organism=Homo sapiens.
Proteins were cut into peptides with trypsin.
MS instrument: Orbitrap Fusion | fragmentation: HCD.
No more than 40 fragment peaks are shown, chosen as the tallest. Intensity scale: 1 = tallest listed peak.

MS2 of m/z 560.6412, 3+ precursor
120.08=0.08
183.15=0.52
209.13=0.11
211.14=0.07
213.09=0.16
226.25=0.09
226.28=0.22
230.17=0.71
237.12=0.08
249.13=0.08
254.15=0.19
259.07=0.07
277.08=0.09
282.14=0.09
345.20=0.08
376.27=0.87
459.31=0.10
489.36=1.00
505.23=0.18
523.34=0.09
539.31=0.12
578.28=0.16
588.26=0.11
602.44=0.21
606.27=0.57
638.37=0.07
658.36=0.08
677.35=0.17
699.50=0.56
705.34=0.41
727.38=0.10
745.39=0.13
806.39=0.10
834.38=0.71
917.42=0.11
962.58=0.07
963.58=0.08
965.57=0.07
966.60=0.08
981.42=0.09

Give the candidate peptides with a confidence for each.
[TMT6plex]-DC[Carbamidomethyl]TVEM[Oxidation]PILK[TMT6plex]
Posterior probability: 99%

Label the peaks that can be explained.
489.36 = y2 | 376.27 = y1 | 230.17 = intact tag | 834.38 = b5 | 606.27 = b3 | 699.50 = y4 | 183.15 = internal PI-CO | 705.34 = b4 | 602.44 = y3 | 505.23 = b2 | 677.35 = a4 | 578.28 = a3 | 539.31 = prec-CH4SO^3 | 917.42 = b6-CH4SO | 588.26 = b3-H2O | 806.39 = a5 | 981.42 = b6 | 277.08 = internal EM[Oxidation] | 345.20 = b1 | 211.14 = internal PI | 259.07 = internal EM[Oxidation]-H2O

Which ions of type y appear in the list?
y1, y2, y3 and y4.

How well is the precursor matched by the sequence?
The calculated m/z comes out at 560.6419, for an error of -1.3 ppm.